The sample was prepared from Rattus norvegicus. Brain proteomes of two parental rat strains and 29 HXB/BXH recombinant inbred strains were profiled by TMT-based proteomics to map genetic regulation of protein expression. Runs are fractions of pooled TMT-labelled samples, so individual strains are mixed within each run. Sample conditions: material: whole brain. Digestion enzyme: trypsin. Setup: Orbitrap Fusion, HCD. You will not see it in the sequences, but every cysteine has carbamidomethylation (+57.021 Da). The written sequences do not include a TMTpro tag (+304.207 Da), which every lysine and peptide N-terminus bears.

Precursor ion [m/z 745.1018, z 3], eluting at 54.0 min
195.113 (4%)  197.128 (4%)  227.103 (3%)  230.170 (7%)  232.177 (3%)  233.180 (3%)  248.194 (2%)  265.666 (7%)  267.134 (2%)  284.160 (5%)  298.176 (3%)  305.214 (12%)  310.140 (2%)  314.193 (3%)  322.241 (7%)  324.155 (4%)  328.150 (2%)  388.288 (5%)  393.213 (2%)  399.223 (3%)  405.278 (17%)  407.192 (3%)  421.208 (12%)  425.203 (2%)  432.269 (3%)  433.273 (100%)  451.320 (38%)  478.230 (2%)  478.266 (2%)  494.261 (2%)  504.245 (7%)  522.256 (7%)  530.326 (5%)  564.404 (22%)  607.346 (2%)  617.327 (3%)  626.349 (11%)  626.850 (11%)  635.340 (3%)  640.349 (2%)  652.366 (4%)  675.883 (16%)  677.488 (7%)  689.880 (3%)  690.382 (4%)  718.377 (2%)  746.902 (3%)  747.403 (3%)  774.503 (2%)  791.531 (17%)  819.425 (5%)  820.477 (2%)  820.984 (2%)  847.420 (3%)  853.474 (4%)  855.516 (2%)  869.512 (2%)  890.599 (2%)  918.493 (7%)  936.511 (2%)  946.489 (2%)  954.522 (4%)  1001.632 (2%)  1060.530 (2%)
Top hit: QPPPETIM[Oxidation]EVNLLK (prob. 90%)
Modified residues: oxidation on M8
Elemental formula: C88[13C]14H171N19[15N]4O29S
Monoisotopic mass: 2232.2685 Da
Precursor error: +6.7 ppm
From protein: Disks large homolog 3 (Dlg3, Q62936)
Species: Rattus norvegicus
Neutral mass: 2232.284 Da
Order not fixed by the main ion series: P3-E5, I7-E9
Explained peaks: 195.11 = internal PP; 227.10 = internal PE; 305.21 = cleaved tag; 310.14 = internal PET-H2O; 324.16 = internal PPE; 328.15 = internal PET; 405.28 = a1; 421.21 = internal PPPE; 425.20 = internal PPET; 433.27 = b1; 451.32 = y1; 522.26 = internal PPPET; 530.33 = b2; 564.40 = y2; 635.34 = internal PPPETI; 677.49 = y3; 774.50 = y4-NH3; 791.53 = y4; 853.47 = b5; 890.60 = y5; 936.51 = b6-H2O; 954.52 = b6; 1001.63 = y6-H2O